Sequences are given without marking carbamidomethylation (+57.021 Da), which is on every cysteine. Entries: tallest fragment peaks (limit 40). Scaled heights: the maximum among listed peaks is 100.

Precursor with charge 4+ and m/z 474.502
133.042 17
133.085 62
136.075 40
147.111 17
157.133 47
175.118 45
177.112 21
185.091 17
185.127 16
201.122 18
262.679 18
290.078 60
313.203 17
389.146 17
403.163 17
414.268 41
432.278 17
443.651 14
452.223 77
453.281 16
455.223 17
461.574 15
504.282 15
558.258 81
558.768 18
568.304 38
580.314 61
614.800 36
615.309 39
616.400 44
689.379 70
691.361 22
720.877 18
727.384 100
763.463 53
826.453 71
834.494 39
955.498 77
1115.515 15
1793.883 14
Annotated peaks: y1 +R 175.118 | y3 +YN 452.223 | y4 +K 580.314 | y5 +F 727.384 | y6 +V 826.453 | y7 +E 955.498 | y8 +C 1115.515 | y8²⁺ 558.258 | y9²⁺ +L 614.800 | y11²⁺ +LV 720.877 | b4 455.223 | b5 +L 568.304 | a2 185.091 | int. CE 290.078 | int. CEV 389.146 | int. LCE 403.163 | int. PNKL 453.281 | immonium C(cam) 133.042 | immonium Y 136.075
Possible sequences:
#1 DPNKLVLCEVFKYNR (prob. 99%)
Modifications: only the fixed ones
Molecular formula: C85H135N23O24S
Calculated mass: 1893.9771 Da
Explained intensity: 57%
Backbone bonds with an ion: 10 of 14
Protein: Glutamine synthetase (GLUL, P15104)
Residues whose order the peaks leave open: D1-K4, Y13-N14

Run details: Species sampled: Homo sapiens. The sample: material: urine; method: MStern blot, Q Exactive, 75 min gradient, DDA. Digested with trypsin. These are HCD spectra.